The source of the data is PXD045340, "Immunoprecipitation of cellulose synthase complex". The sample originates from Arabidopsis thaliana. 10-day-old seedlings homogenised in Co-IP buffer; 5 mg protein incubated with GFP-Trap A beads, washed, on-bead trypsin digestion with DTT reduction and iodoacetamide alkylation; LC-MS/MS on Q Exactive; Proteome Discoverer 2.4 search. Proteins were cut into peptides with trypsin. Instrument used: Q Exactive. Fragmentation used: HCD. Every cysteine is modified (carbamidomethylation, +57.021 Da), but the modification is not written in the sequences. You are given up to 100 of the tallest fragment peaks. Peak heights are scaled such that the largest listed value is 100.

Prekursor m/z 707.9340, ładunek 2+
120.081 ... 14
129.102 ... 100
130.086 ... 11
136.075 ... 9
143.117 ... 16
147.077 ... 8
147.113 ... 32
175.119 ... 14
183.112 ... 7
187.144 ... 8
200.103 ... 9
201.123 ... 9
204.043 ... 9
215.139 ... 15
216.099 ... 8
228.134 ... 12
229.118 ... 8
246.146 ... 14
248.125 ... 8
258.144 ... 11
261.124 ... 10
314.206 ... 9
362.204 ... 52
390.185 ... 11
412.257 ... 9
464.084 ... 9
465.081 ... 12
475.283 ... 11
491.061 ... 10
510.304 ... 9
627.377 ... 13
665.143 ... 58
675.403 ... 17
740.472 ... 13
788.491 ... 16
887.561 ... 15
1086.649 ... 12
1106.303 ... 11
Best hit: KSIAQVLTVISQK
Posterior probability: 99%
Also possible: -
Modifications: none
Molecular formula: C63H115N17O19
Precursor mass error: -1.5 ppm
Explained intensity: 54%
Cleavages seen: 7 of 12
Neutral mass: 1413.853 Da
Stretches of unproven order: K1-I3, A4-Q5, T8-V9, S11-Q12
Peaks accounted for: y1 = 147.11, y3 = 362.20, y4 = 475.28, y6 = 675.40, y7 = 788.49, y8 = 887.56, y10 = 1086.65, b6 = 627.38, b7 = 740.47, y1-H2O = 129.10, y1-NH3 = 130.09, y2-NH3 = 258.14, b5-H2O = 510.30, b8-H2O++ = 412.26, int VLT = 314.21